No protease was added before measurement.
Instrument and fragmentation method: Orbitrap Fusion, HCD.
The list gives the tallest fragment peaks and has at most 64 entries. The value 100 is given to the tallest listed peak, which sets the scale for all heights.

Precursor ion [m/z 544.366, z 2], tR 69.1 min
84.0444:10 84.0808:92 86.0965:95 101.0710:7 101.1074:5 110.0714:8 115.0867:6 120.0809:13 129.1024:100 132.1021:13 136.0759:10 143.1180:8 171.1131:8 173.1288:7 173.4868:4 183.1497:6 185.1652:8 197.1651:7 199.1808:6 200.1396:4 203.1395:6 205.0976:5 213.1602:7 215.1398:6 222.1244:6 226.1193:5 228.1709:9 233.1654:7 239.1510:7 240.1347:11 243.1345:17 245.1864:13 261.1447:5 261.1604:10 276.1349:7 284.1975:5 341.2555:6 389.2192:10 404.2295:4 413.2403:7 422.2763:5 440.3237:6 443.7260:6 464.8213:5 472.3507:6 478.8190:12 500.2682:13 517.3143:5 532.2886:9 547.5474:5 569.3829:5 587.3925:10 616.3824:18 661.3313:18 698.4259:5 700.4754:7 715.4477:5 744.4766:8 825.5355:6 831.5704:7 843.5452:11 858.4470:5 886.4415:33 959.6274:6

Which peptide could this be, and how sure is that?
KQFLVKVLI
Estimated confidence: 99%

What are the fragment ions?
84.0444 Imm-Q-NH3 | 84.0808 Imm-K-NH3 | 86.0965 Imm-L/I | 101.0710 Imm-Q | 101.1074 a_1 | 120.0809 Imm-F | 132.1021 y_1 | 239.1510 b_2-H2O | 240.1347 b_2-NH3 | 245.1864 y_2 | 341.2555 LVK internal | 389.2192 QFL internal | 404.2295 b_3 | 422.2763 b_7++ | 440.3237 LVKV internal | 472.3507 y_4 | 478.8190 b_8++ | 517.3143 b_4 | 616.3824 b_5 | 744.4766 b_6 | 825.5355 b_7-H2O | 831.5704 y_7 | 843.5452 b_7 | 959.6274 y_8

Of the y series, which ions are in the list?
y1, y2, y4, y7 and y8.